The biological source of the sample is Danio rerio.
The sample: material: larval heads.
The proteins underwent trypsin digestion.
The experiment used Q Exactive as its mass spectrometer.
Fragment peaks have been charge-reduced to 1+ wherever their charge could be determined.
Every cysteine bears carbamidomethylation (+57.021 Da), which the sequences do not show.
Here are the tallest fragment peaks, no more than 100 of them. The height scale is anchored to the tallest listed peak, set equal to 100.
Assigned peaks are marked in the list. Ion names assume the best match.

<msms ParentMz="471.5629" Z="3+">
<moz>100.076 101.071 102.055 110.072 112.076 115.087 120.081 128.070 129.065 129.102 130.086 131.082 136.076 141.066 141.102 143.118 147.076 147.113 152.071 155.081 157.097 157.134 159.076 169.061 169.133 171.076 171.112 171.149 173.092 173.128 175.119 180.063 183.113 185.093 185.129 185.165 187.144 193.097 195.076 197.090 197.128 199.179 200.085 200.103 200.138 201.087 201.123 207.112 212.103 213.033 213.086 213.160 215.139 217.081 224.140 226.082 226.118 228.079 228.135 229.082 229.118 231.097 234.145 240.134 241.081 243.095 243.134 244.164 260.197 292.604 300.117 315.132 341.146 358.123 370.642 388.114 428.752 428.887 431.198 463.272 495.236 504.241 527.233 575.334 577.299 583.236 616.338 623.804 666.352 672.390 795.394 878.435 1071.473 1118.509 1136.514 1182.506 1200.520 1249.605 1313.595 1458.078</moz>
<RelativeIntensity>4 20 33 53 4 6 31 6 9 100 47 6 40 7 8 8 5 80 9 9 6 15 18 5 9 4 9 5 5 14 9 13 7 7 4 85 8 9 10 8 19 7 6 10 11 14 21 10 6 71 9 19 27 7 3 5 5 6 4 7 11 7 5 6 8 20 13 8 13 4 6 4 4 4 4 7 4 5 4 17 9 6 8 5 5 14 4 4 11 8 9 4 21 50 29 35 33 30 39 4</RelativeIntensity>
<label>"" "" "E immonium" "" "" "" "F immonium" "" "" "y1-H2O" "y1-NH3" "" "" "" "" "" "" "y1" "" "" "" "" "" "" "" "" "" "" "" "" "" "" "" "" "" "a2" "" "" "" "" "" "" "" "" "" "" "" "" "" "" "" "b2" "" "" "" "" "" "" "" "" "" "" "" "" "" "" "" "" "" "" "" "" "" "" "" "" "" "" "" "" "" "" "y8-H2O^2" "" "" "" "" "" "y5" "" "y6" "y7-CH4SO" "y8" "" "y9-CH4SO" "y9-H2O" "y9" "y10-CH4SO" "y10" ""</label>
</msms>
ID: VLEEM[Oxidation]ESRFEK
Chance of being right: 0.99
Monoisotopic mass: 1411.6653 Da; Intensity explained: 41%; Cleavages seen: 6 of 10; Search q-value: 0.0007; Protein match: Protein lin-7 homolog (lin7c, Q66IB0); Protein positions: 177-187; Observed mass: 1411.667 Da